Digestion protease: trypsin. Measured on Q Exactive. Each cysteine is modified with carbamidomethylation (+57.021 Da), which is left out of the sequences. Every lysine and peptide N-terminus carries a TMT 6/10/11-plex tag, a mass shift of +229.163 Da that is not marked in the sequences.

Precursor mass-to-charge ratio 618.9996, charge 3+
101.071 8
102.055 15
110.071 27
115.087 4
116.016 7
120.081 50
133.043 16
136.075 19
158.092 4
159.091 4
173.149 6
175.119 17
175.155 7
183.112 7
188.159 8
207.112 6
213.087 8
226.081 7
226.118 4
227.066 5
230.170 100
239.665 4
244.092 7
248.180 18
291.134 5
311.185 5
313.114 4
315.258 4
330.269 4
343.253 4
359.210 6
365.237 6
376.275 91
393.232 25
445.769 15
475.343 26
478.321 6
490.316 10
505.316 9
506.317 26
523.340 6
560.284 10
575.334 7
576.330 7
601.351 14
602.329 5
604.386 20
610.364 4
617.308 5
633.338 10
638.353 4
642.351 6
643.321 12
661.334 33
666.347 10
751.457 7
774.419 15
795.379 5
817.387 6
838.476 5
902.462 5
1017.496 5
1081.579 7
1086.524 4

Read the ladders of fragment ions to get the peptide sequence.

Taking the precursor at m/z 618.9996 with its charge of 3+, we get a neutral mass of 1853.977 Da.

y ladder as read from the C-terminus, with water plus a proton (19.018) as the base:
y1 376.275: +357.257 = K(+229.16)
y2 475.343: +99.068 = V
y3 604.386: +129.043 = E
y4 751.457: +147.071 = F
y5 838.476: +87.019 = S
y7 1081.579: +243.103 = perhaps D + Q, or E + N, or G + W (order unknown)
MH+ exceeds the last y ion by 773.41, corresponding to an open gap

b-ion series, N-terminus onward, starting at 1.007 (a proton):
b1 359.210: +358.203 = E with the terminal +229.16
b? 560.284: +201.074 = perhaps N + S (order unknown)
b? 661.334: +101.050 = T
b? 774.419: +113.085 = L/I
b? 902.462: +128.043 = Q
b? 1017.496: +115.034 = tentatively D

So far the sequence reads E[gap 201.074]TLQ[gap 115.034]SFEVK, with masses in place of the unread parts. L is written for L/I.

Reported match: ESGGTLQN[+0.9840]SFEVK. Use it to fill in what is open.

Gap 201.074 -> SGG (201.075)
Gap 115.034 -> N[+0.9840] (115.027)
Total: 1853.978 Da calculated, 1853.977 Da from the precursor.

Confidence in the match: 90%
Other possibilities: ESGGTLQ[+0.9840]NSFEVK (confidence 10%)
Fragment matches (best match): 101.071 [immonium Q] | 102.055 [immonium E] | 120.081 [immonium F] | 230.170 [tag ion] | 359.210 [b1] | 376.275 [y1] | 475.343 [y2] | 560.284 [b4] | 604.386 [y3] | 633.338 [a5] | 643.321 [b5-H2O] | 661.334 [b5] | 751.457 [y4] | 774.419 [b6] | 838.476 [y5] | 902.462 [b7] | 1017.496 [b8] | 1081.579 [y7] | 1086.524 [b9-H2O]